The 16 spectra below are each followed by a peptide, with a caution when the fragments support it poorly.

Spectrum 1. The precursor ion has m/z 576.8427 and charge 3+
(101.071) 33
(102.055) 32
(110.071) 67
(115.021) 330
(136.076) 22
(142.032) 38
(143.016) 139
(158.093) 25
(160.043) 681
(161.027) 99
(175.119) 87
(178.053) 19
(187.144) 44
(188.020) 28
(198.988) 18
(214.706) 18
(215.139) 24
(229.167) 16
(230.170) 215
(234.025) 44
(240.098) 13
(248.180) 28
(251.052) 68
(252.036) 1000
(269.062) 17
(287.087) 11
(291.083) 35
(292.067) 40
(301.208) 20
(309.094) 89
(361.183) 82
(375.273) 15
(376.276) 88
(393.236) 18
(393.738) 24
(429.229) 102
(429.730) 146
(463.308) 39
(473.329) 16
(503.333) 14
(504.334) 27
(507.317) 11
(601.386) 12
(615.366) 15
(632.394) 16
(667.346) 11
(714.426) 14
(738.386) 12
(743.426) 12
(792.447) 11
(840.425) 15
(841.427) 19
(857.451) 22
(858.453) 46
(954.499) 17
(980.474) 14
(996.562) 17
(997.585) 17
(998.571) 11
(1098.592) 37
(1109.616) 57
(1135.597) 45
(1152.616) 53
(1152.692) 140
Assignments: none
Likeliest peptide: unidentified

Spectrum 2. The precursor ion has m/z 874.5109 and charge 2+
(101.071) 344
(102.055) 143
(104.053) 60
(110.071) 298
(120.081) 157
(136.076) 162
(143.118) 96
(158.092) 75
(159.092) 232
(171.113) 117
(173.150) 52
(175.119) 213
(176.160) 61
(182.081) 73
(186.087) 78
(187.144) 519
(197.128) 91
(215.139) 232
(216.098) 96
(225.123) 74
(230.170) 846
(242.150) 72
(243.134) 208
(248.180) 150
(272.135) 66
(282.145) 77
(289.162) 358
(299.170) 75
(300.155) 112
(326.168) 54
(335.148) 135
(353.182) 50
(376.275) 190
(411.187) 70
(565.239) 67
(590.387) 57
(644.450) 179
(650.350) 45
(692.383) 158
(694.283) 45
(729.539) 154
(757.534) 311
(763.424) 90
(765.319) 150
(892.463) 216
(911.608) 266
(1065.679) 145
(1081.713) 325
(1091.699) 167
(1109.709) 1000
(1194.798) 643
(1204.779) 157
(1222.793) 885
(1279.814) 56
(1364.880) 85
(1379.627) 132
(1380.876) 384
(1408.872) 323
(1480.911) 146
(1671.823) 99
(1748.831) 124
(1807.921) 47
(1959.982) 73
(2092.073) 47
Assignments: none
Likeliest peptide: unknown

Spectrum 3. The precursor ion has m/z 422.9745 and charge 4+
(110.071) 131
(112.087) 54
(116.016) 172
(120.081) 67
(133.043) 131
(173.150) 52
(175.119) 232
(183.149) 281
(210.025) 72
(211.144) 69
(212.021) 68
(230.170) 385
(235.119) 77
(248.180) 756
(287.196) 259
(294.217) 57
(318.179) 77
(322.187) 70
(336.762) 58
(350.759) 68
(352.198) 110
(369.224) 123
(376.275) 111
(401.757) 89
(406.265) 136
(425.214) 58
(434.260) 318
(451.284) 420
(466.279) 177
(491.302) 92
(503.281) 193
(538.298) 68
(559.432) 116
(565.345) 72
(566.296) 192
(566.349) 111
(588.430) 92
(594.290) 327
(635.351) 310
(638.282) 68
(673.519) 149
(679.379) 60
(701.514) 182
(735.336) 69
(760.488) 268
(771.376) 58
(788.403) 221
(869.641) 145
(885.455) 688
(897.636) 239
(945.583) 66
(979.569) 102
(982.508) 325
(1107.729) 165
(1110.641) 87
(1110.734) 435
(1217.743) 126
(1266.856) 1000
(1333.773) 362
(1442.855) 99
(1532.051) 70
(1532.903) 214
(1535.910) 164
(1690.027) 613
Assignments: 376.275 is y1; 287.196 is b1; 538.298 is b4; 635.351 is b5; 318.179 is b5++; 110.071 is imm H; 230.170 is cleaved tag
Likeliest peptide: (tmt)-GGGHPYGDSQAGK(tmt)
Confidence in the match: less likely

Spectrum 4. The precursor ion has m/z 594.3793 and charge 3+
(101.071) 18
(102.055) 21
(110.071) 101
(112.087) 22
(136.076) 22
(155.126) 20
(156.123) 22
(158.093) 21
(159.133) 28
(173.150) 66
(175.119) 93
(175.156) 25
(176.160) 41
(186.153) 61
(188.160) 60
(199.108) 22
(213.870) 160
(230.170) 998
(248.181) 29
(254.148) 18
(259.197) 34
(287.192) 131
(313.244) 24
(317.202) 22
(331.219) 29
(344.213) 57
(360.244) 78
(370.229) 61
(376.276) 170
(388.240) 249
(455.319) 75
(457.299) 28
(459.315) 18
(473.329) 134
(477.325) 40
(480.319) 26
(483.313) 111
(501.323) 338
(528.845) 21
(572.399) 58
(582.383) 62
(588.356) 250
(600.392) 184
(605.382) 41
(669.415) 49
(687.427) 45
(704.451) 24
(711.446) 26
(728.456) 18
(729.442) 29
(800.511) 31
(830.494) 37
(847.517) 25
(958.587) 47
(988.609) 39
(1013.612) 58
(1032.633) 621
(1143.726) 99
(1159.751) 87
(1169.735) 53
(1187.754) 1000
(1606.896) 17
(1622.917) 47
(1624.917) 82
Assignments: none
Likeliest peptide: none found

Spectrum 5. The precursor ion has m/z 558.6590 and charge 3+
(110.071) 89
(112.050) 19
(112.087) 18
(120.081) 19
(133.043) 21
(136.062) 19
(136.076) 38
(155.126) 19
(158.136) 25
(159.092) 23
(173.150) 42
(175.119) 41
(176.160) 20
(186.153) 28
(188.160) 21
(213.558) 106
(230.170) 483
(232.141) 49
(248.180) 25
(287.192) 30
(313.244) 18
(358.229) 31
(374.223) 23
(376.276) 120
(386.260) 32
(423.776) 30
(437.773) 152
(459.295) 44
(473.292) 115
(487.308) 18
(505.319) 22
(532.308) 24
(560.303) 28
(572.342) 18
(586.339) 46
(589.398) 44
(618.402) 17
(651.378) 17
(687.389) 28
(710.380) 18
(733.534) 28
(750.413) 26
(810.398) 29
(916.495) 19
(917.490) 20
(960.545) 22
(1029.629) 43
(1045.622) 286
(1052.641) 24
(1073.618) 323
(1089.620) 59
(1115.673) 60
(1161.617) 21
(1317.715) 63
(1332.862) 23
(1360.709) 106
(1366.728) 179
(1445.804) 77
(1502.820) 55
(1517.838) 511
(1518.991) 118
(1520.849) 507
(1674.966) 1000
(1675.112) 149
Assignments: none
Likeliest peptide: no confident match

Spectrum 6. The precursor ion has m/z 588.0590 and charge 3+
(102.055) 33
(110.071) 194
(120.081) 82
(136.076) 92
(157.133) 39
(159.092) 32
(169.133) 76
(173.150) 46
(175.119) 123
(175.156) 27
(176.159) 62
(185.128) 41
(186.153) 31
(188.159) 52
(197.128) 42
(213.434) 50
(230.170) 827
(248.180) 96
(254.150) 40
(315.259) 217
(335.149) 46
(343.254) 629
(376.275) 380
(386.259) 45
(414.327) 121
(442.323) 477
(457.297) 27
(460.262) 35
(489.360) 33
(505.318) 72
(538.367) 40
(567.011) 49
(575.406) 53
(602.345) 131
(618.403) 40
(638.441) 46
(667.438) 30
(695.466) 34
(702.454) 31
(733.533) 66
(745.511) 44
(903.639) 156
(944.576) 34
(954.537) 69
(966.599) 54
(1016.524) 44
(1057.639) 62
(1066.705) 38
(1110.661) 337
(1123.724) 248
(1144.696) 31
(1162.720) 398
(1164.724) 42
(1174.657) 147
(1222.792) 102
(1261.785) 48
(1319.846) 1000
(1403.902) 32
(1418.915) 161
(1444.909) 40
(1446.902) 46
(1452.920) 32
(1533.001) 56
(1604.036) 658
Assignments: none
Likeliest peptide: unknown

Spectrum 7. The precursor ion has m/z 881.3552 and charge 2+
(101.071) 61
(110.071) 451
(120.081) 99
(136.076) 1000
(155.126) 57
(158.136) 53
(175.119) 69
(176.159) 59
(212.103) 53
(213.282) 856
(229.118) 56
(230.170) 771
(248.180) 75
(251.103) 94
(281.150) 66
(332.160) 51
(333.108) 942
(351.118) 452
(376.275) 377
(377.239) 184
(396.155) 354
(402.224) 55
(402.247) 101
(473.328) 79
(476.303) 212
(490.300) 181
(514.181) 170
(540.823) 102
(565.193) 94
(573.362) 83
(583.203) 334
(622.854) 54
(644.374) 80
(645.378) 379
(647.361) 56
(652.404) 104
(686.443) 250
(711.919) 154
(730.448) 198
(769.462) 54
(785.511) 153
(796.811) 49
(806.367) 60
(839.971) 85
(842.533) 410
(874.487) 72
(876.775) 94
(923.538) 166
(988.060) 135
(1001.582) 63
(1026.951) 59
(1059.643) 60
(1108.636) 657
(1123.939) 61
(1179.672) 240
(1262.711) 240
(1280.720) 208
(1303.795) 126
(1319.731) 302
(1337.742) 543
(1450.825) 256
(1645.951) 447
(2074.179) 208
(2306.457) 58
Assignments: none
Likeliest peptide: none found

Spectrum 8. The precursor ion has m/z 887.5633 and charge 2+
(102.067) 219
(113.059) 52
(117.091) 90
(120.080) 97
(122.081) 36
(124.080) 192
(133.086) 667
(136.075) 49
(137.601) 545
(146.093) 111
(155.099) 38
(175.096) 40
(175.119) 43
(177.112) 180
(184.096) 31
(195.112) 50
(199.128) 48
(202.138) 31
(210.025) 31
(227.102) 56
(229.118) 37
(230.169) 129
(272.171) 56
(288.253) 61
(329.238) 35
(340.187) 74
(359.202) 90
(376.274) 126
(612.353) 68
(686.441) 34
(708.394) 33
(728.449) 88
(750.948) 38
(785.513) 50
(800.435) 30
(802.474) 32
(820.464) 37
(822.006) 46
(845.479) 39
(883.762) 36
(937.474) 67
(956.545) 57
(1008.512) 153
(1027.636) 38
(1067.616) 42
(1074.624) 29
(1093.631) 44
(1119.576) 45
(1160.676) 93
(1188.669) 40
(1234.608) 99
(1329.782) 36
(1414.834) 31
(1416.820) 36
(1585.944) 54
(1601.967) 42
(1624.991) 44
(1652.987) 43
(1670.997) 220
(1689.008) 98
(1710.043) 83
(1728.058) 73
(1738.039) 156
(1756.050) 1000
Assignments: none
Likeliest peptide: unassigned

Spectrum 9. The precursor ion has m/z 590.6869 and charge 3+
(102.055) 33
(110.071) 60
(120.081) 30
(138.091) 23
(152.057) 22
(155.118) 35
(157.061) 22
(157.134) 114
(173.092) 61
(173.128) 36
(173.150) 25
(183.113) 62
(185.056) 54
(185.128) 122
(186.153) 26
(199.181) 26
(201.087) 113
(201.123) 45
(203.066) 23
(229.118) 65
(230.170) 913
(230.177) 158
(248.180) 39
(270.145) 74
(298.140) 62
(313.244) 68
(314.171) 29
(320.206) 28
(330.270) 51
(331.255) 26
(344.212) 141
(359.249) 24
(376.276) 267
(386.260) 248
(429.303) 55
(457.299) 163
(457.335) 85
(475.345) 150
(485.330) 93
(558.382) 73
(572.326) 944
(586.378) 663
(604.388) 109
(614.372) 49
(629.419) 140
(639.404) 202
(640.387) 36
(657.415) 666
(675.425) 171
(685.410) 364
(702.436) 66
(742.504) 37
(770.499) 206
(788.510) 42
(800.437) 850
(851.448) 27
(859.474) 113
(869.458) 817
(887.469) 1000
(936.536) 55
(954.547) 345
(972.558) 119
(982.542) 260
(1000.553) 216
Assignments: 376.276 is y1; 1000.553 is y7; 344.212 is b1; 457.299 is b2; 657.415 is b4; 770.499 is b5; 359.249 is y1-NH3; 982.542 is y7-H2O; 639.404 is b4-H2O; 640.387 is b4-NH3; 429.303 is a2; 629.419 is a4; 742.504 is a5; 102.055 is imm E; 230.170 is cleaved tag
Likeliest peptide: (tmt)-NLSLLSPVPEDK(tmt)
Confidence in the match: about even

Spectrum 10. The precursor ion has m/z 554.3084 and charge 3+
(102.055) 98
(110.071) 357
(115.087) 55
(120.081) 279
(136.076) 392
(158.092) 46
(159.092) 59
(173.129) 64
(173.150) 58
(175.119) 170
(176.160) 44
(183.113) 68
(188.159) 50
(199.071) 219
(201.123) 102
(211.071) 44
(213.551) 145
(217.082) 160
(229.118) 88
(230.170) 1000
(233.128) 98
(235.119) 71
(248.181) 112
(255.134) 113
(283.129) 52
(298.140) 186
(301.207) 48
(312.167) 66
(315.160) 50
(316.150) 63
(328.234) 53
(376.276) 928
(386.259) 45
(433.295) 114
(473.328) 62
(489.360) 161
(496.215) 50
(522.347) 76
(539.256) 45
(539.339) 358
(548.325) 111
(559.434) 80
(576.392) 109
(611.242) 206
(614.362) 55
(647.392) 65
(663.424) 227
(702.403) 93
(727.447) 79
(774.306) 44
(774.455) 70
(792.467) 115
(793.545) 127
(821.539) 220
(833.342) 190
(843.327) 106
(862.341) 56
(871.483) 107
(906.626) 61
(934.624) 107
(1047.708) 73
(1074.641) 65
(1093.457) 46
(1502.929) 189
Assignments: none
Likeliest peptide: unidentified

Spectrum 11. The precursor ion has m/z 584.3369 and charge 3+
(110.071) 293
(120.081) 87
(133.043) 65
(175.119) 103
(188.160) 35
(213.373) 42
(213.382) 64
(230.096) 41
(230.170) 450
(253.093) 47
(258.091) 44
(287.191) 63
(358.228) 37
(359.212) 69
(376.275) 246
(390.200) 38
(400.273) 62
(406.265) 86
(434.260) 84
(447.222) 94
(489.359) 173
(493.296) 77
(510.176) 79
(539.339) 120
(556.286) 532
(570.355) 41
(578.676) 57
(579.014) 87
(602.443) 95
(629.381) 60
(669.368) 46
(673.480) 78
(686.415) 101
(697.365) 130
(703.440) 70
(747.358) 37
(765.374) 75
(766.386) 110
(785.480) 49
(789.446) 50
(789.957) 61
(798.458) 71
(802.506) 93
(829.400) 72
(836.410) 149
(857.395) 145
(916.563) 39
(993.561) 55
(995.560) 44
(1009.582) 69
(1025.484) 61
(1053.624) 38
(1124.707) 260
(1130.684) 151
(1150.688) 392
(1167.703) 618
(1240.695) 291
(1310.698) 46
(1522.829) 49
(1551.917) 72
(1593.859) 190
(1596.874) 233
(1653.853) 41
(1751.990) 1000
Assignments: 175.119 is y1; 802.506 is y4; 836.410 is b5; 629.381 is y3-NH3; 785.480 is y4-NH3; 120.081 is imm F; 230.170 is cleaved tag
Likeliest peptide: (tmt)-TFEDNIRK(tmt)NR
Confidence in the match: about even

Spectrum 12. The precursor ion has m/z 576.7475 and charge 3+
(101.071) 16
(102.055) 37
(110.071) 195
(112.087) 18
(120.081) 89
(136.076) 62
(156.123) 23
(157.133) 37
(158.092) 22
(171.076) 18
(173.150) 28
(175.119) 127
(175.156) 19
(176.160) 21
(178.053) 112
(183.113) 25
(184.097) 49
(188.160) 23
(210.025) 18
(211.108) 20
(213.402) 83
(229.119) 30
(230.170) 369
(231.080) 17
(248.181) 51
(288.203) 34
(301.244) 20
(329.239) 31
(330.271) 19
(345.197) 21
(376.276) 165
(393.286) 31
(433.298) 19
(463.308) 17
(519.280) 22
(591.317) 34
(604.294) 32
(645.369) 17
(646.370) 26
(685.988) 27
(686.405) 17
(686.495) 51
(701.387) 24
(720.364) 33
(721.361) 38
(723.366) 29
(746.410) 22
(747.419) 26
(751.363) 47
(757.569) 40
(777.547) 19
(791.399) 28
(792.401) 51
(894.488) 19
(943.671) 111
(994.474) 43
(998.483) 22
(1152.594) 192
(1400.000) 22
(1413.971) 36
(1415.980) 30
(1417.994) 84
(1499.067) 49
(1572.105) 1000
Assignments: none
Likeliest peptide: unknown

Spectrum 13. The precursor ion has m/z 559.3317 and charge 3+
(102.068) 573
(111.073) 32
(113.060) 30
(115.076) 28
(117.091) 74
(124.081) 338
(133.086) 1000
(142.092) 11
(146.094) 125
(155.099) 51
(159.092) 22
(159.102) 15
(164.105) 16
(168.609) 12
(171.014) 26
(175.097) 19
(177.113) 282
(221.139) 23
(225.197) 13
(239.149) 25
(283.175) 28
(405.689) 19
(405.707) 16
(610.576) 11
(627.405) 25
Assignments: none
Likeliest peptide: unassigned

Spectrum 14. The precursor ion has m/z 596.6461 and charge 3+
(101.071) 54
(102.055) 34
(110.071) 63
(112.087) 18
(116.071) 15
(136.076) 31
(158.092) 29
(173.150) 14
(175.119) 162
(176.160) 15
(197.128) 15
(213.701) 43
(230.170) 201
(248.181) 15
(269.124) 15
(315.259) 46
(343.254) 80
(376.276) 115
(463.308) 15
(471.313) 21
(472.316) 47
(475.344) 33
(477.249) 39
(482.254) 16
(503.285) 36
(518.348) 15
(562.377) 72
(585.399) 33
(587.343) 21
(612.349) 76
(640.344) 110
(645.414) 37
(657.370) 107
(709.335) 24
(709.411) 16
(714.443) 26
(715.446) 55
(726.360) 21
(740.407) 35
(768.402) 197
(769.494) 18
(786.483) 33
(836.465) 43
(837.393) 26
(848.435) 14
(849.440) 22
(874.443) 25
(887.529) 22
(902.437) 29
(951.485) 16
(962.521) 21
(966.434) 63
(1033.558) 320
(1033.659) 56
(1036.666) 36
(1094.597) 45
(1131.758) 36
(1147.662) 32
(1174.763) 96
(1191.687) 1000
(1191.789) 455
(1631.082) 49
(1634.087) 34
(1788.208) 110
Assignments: none
Likeliest peptide: no peptide assigned

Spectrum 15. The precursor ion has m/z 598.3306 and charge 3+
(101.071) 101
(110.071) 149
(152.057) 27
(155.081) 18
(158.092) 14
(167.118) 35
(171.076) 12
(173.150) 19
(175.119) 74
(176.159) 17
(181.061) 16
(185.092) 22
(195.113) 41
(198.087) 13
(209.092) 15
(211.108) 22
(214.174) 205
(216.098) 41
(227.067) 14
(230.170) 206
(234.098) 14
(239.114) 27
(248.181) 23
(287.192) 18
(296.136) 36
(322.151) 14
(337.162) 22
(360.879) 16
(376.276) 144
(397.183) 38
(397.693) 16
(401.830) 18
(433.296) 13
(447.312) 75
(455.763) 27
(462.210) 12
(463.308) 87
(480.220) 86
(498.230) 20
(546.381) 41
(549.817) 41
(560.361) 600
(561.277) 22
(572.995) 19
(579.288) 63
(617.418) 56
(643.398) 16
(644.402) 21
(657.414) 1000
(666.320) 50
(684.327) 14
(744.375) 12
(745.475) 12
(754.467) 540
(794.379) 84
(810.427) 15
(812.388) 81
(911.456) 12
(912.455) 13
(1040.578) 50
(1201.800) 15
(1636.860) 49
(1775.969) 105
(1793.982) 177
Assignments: none
Likeliest peptide: unassigned

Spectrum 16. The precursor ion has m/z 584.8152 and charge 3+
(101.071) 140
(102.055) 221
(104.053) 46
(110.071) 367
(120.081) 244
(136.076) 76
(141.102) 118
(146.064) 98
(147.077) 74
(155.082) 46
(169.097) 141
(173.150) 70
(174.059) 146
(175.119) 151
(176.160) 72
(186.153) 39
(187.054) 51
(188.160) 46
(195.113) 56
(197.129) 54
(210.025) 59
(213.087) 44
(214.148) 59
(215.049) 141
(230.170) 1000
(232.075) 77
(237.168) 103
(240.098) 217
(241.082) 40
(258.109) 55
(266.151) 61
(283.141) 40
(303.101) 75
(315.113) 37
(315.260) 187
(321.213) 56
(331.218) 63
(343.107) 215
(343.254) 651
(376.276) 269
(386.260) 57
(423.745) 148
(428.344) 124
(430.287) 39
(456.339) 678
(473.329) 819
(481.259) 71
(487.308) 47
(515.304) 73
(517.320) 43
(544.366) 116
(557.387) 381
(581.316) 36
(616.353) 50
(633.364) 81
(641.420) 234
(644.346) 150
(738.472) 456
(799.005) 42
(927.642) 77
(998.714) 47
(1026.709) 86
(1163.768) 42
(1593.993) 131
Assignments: none
Likeliest peptide: no peptide assigned

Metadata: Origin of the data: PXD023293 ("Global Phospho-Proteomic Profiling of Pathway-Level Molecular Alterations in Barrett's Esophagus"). Organism of origin: Homo sapiens. enzyme=trypsin. For these measurements the instrument was Q Exactive HF-X. Fragments with a clear isotope pattern were recalculated as singly charged ions.